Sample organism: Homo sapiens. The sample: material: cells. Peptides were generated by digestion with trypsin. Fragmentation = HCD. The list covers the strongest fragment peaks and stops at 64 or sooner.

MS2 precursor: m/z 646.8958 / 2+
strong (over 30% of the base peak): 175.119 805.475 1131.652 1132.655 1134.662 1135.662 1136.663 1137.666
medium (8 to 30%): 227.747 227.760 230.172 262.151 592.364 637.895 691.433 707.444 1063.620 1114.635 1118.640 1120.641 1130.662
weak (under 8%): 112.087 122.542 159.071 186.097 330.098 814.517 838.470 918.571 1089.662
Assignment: [TMTpro]-SSLVNLLSR (high, 99%)
Mods: a TMTpro tag on the N-terminus
Calculated monoisotopic mass: 1291.7784 Da
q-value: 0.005
Order taken from the database: S1-S2
Annotation: 175.12 y1 | 805.48 b5 | 592.36 b3 | 691.43 b4 | 637.90 prec-H2O^2+ | 262.15 y2 | 814.52 y7 | 112.09 imm R-NH3